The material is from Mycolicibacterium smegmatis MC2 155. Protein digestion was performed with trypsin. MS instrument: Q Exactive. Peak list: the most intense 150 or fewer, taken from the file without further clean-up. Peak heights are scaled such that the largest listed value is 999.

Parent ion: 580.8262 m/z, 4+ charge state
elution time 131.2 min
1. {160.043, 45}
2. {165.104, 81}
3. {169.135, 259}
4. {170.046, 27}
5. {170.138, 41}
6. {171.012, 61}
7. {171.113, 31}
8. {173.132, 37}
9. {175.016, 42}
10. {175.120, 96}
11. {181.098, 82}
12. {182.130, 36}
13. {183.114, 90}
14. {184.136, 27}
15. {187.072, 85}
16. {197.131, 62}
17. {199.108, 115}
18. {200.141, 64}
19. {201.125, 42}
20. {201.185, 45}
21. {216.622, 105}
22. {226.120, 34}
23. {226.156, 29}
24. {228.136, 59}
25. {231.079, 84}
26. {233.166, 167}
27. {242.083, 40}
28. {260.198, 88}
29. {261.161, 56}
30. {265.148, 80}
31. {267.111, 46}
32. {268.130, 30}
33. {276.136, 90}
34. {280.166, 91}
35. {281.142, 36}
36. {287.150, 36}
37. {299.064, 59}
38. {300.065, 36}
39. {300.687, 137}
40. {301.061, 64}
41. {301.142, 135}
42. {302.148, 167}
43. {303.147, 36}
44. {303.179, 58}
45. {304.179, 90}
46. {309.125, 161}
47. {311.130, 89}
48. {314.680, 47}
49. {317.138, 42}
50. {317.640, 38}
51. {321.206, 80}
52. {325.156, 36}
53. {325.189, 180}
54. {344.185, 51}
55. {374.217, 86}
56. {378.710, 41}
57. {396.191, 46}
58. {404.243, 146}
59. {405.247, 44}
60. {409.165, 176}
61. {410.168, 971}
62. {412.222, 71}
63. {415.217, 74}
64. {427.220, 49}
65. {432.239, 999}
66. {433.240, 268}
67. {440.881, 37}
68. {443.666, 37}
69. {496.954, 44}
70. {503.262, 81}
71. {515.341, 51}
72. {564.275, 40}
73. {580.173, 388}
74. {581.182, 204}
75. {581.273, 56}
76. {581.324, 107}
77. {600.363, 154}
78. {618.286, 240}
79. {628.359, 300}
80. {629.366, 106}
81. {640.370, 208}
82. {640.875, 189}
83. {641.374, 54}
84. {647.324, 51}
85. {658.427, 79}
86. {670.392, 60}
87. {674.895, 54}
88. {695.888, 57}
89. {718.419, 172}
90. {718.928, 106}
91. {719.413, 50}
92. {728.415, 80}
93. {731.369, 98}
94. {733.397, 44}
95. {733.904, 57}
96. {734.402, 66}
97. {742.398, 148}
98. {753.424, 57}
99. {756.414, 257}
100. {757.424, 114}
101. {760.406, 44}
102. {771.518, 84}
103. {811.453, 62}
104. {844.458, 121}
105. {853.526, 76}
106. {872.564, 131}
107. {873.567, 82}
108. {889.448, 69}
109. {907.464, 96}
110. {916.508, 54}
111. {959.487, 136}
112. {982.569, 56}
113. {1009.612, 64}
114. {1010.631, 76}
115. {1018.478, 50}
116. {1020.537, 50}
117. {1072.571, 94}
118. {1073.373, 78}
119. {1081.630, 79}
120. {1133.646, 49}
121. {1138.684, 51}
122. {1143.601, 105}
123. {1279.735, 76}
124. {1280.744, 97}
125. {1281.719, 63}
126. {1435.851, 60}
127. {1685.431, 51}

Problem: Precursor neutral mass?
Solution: 2319.276 Da, calculated as (m/z − 1.00728) × 4.

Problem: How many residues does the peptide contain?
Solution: 20 residues long.

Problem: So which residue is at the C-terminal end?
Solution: Lysine [K].

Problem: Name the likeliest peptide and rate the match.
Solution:
1) RFQPVQVGEPTVEHTIEILK: 0.99

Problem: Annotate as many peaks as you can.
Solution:
260.198	y2
853.526	y7
982.569	y8
1081.630	y9
1279.735	y11
640.370	y11++
733.397	y13++
304.179	b2
432.239	b3
216.622	b3++
265.148	b4++
628.359	b5
314.680	b5++
756.414	b6
378.710	b6++
695.888	y12-H2O++
287.150	b2-NH3
415.217	b3-NH3
404.243	a3
600.363	a5
325.189	internal QPV
344.185	internal TIE
427.220	internal EPTV
405.247	a3 iso1
433.240	b3 iso1
629.366	b5 iso1
640.875	y11++ iso1
641.374	y11++ iso2
733.904	y13++ iso1
734.402	y13++ iso2
1280.744	y11 iso1

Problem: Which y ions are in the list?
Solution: y2, y7, y8, y9, y11 and y13.

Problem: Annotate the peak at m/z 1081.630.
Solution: It is y9 at m/z 1081.630: the last 9 residues (VEHTIEILK), charge 1+.